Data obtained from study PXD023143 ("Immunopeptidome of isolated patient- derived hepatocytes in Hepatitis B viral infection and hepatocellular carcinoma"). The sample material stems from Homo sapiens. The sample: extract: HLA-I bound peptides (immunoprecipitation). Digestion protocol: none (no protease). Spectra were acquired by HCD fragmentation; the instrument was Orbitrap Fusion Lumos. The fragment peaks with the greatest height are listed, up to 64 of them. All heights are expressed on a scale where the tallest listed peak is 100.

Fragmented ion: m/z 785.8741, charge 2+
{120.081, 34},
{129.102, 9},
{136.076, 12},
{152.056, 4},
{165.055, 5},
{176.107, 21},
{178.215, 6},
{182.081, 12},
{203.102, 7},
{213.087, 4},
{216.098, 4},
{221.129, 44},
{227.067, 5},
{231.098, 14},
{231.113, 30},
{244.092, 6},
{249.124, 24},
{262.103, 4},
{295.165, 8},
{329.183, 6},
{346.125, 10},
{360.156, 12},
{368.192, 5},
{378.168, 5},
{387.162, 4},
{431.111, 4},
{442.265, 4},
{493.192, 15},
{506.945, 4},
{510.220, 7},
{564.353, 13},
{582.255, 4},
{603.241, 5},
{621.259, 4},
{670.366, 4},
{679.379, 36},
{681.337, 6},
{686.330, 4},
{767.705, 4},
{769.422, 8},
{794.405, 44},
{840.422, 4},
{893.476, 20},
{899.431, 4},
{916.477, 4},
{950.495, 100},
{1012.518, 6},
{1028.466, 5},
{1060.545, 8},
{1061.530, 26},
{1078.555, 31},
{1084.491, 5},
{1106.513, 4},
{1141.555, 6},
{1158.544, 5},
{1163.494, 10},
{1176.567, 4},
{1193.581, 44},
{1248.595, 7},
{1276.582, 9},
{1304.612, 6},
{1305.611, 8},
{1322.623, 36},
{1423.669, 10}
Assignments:
m/z 182.081: y1 +Y
m/z 295.165: y2 +L
m/z 564.353: y4 +RL
m/z 679.379: y5 +D
m/z 794.405: y6 +D
m/z 893.476: y7 +V
m/z 950.495: y8 +G
m/z 1078.555: y9 +Q
m/z 1193.581: y10 +D
m/z 1322.623: y11 +E
m/z 1423.669: y12 +T
m/z 249.124: b2 +FT
m/z 378.168: b3 +E
m/z 493.192: b4 +D
m/z 1163.494: b10
m/z 582.255: b10^2+
m/z 1276.582: b11 +L
m/z 1060.545: y9-H2O
m/z 1061.530: y9-NH3
m/z 1304.612: y11-H2O
m/z 231.113: b2-H2O
m/z 360.156: b3-H2O
m/z 603.241: b5-H2O
m/z 686.330: b12-H2O^2+
m/z 221.129: a2
m/z 1248.595: a11
m/z 203.102: internal-TE-CO
m/z 213.087: internal-TE-H2O
m/z 216.098: internal-DQ-CO
m/z 231.098: internal-TE
m/z 244.092: internal-DQ
m/z 346.125: internal-TED
m/z 387.162: internal-DDR
m/z 120.081: F immonium
m/z 136.076: Y immonium
m/z 1305.611: y11-H2O M+1
Assignment: FTEDQGVDDRLLY
ID confidence: very high
Modified residues: none
Calculated mass: 1569.7311 Da
Error: +1.6 ppm
Explained intensity: 81%
Bonds covered: 12 of 12
From protein: Nuclear autoantigen Sp-100 (SP100, P23497)
Organism: Homo sapiens
Neutral mass: 1569.734 Da
Order not fixed by the main ion series: none